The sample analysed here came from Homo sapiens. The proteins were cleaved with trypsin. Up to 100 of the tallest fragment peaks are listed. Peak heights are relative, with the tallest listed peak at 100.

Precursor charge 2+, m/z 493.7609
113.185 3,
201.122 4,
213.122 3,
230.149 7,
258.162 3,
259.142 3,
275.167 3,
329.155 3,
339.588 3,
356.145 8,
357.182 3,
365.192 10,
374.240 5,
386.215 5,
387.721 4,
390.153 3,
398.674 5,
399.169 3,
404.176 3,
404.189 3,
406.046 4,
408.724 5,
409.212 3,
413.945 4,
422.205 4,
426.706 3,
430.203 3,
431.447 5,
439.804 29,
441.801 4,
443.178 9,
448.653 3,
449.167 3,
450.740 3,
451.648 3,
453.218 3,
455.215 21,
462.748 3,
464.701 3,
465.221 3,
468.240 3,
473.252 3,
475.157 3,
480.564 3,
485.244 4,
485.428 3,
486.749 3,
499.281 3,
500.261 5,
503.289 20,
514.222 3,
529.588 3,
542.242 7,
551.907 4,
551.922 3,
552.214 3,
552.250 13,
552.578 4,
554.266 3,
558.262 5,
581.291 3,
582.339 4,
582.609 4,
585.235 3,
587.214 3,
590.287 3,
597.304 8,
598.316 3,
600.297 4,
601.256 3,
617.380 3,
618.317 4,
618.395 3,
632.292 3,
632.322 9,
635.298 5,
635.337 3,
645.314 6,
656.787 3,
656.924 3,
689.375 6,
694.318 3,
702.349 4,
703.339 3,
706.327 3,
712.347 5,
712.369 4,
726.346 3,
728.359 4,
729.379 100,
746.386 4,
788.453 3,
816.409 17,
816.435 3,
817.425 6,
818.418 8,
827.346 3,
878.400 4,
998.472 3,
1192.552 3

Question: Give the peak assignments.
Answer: 729.379 [y6], 455.215 [int(PEEV)], 503.289 [y4], 816.409 [y7], 365.192 [y6++], 632.322 [y5], 443.178 [int(SPEE)], 356.145 [int(PEE)], 230.149 [a2], 374.240 [y3], 712.347 [b6], 485.244 [precursor-NH3++], 275.167 [y2]

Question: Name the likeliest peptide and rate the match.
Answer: [+57.0215]-LSPEEVQK
Probability: 90%

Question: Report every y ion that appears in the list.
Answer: y2, y3, y4, y5, y6 and y7.

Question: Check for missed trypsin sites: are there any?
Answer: No.